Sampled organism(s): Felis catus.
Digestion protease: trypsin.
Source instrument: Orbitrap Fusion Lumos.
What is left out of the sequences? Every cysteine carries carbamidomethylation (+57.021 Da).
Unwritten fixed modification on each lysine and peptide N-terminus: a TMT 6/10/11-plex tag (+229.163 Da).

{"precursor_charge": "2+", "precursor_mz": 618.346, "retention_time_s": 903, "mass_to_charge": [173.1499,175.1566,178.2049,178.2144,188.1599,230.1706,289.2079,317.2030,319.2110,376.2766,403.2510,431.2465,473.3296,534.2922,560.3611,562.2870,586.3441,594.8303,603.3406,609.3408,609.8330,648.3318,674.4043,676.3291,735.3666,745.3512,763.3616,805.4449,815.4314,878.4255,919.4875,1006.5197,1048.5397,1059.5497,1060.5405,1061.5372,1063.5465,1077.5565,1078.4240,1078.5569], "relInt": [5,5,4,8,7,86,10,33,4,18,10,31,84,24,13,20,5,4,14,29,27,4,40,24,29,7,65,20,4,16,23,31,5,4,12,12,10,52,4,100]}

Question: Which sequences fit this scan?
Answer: SNMGGSPK (prob. 99%)

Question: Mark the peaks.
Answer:
mz,ion
230.1706,intact tag
473.3296,y2
763.3616,b6
674.4043,y5
317.2030,b1
431.2465,b2
609.3408,precursor-H2O²⁺
735.3666,a6
609.8330,precursor-NH3²⁺
676.3291,b5
534.2922,a3
919.4875,y7
562.2870,b3
805.4449,y6
376.2766,y1
560.3611,y3
289.2079,a1
403.2510,a2
745.3512,b6-H2O
648.3318,a5

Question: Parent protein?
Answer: Complement C2 (C2, A0ABI7YSI3), residues 592 to 599.

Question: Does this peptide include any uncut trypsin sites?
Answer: No, none.

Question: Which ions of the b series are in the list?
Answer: b1, b2, b3, b5 and b6.

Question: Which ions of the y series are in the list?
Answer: y1, y2, y3, y5, y6 and y7.